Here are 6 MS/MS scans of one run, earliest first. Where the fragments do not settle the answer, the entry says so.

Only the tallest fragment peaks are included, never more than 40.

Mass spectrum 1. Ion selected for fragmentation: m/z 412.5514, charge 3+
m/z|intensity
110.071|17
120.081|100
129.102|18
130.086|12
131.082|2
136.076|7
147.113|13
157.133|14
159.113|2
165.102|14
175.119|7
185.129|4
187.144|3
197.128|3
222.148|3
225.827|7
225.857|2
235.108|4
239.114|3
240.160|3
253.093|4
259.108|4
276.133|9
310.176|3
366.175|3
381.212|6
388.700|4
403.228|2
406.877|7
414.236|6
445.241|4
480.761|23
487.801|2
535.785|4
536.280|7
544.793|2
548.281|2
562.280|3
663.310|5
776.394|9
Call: FQAILDHTYK (prob. 0.99)
Modifications: none | Share of listed intensity explained: 80% | Observed mass: 1234.632 Da | Cleavage: one end was not made by the enzyme
Assigned peaks:
- 110.071: immonium H
- 120.081: immonium F
- 129.102: y1-H2O+
- 130.086: y1-NH3+
- 136.076: immonium Y
- 147.113: y1+
- 157.133: AI-CO internal
- 185.129: AI internal
- 239.114: HT internal
- 253.093: DH internal
- 259.108: b2-NH3+
- 276.133: b2+
- 310.176: y2+
- 366.175: LDH internal
- 388.700: y6++
- 406.877: parent-NH3+++
- 445.241: y7++
- 480.761: y8++
- 535.785: y9-H2O++
- 536.280: y9-NH3++
- 544.793: y9++
- 548.281: y4+
- 663.310: y5+
- 776.394: y6+

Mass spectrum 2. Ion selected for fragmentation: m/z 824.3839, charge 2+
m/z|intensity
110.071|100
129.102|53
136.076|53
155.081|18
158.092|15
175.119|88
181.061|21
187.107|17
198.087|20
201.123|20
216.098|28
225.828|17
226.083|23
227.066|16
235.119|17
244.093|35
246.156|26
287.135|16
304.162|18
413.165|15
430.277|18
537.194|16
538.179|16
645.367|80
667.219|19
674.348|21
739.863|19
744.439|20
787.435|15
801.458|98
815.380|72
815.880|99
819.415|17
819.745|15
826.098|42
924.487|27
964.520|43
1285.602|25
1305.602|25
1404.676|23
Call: QDVD(-h2o)DEYGVSQALAR (prob. 0.45); alternatively QDVDD(-h2o)EYGVSQALAR (prob. 0.45)
Observed mass: 1646.753 Da
Assigned peaks, taking the likeliest candidate:
- 136.076: immonium Y
- 158.092: y1-NH3+
- 175.119: y1+
- 187.107: VS internal
- 216.098: a2+
- 226.083: b2-H2O+
- 227.066: b2-NH3+
- 244.093: b2+
- 246.156: y2+
- 287.135: SQA internal
- 430.277: y4+
- 537.194: b5-H2O+
- 538.179: b5-NH3+
- 645.367: y6+
- 667.219: b6-NH3+
- 744.439: y7+
- 801.458: y8+
- 815.380: parent-H2O++
- 815.880: parent-H2O++ 13C
- 964.520: y9+
- 1305.602: y12+
- 1404.676: y13+

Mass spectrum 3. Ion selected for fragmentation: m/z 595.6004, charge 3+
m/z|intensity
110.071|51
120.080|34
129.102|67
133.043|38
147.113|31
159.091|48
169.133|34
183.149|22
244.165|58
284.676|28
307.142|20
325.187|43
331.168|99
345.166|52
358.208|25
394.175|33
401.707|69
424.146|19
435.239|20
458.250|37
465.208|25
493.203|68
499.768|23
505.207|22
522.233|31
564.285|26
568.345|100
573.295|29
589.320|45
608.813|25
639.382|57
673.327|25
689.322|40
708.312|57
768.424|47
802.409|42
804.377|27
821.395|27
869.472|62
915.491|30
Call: KPGQN(deam)FMC(cam)LWQSC(cam)K (prob. 0.80); alternatively KPGQ(deam)NFMC(cam)LWQSC(cam)K (prob. 0.15)
Observed mass: 1783.779 Da
Assigned peaks, taking the likeliest candidate:
- 120.080: immonium F
- 129.102: y1-H2O+
- 133.043: immonium C(cam)
- 147.113: y1+
- 159.091: immonium W
- 307.142: y2+
- 394.175: y3+
- 505.207: y4-NH3+
- 522.233: y4+
- 673.327: b6+
- 708.312: y5+
- 804.377: b7+
- 821.395: y6+

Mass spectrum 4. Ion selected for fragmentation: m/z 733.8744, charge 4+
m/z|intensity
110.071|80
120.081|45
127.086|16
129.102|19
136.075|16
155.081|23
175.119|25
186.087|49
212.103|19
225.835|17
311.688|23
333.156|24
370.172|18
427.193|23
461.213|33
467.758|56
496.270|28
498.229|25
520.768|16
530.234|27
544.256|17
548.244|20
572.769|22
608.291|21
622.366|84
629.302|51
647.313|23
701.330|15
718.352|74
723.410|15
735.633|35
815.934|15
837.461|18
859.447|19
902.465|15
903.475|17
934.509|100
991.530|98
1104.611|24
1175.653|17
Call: (cam)-AGFQSVAPSGGAGASGGAGAAAALGPGGTPGPPVR (prob. 0.40)
Observed mass: 2931.468 Da
Assigned peaks:
- 120.081: immonium F
- 127.086: GP-CO internal
- 155.081: GP internal
- 175.119: y1+
- 186.087: b2+
- 212.103: GPG internal
- 311.688: y6++
- 333.156: b3+
- 370.172: PSGGA internal
- 427.193: PSGGAG internal
- 461.213: b4+
- 467.758: y10++
- 496.270: y11++
- 530.234: b5-H2O+
- 548.244: b5+
- 622.366: y6+
- 629.302: b6-H2O+
- 647.313: b6+
- 701.330: b7-NH3+
- 718.352: b7+
- 723.410: y7+
- 815.934: y20++
- 837.461: y9+
- 859.447: y21++
- 934.509: y10+
- 991.530: y11+
- 1104.611: y12+
- 1175.653: y13+

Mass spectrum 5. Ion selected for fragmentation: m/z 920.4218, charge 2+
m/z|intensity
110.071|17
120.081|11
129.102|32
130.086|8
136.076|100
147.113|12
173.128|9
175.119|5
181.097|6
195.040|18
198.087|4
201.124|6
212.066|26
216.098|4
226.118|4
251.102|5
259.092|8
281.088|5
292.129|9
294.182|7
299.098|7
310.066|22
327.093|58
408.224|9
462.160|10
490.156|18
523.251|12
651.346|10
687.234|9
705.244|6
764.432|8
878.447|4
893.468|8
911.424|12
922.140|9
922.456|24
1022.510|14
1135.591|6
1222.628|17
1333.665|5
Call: N(-nh3)NDYQSIEELKDNFK (prob. 0.35); alternatively NN(-nh3)DYQSIEELKDNFK (prob. 0.35)
Observed mass: 1838.829 Da
Assigned peaks, taking the likeliest candidate:
- 120.081: immonium F
- 129.102: y1-H2O+
- 130.086: y1-NH3+
- 136.076: immonium Y
- 147.113: y1+
- 173.128: SI-CO internal
- 195.040: b2-NH3+
- 198.087: QS-H2O internal
- 201.124: SI internal
- 212.066: b2+
- 216.098: QS internal
- 259.092: EE internal
- 292.129: YQ internal
- 294.182: y2+
- 299.098: a3+
- 310.066: b3-NH3+
- 327.093: b3+
- 408.224: y3+
- 462.160: a4+
- 490.156: b4+
- 523.251: y4+
- 651.346: y5+
- 687.234: b6-H2O+
- 705.244: b6+
- 764.432: y6+
- 893.468: y7+
- 911.424: parent-H2O++
- 1022.510: y8+
- 1135.591: y9+
- 1222.628: y10+
- 1333.665: y11-NH3+

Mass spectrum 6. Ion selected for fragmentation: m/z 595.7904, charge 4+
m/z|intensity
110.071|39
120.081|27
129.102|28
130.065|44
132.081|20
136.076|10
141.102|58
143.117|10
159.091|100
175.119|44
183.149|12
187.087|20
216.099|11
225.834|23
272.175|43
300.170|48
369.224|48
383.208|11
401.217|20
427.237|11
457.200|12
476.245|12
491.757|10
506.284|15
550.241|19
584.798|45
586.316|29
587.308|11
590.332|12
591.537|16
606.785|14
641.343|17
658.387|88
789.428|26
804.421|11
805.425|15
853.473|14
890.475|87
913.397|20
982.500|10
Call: KSHEGTSGEWIWESLFHPPR (prob. 0.90)
Modifications: none | Share of listed intensity explained: 50% | Observed mass: 2379.132 Da | Cleavage: one end was not made by the enzyme
Assigned peaks:
- 110.071: immonium H
- 120.081: immonium F
- 159.091: immonium W
- 175.119: y1+
- 272.175: y2+
- 300.170: WI internal
- 369.224: y3+
- 427.237: y7++
- 457.200: b9++
- 491.757: y8++
- 506.284: y4+
- 550.241: b10++
- 584.798: y9++
- 591.537: parent-NH3++++
- 606.785: b11++
- 641.343: y10++
- 853.473: y7+
- 913.397: b9+
- 982.500: y8+

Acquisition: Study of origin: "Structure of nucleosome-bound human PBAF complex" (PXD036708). Biological source: Homo sapiens. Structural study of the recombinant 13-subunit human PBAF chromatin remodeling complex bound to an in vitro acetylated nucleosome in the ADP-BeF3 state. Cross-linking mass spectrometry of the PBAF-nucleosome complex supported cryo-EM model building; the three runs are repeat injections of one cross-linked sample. Recorded for this sample: strain: Expi293F; material: purified recombinant PBAF complex bound to acetylated nucleosome; treatment: DSS cross-linking with ADP-BeF3. Proteins were cut into peptides with trypsin. Acquisition details: instrument Q Exactive, fragmentation HCD.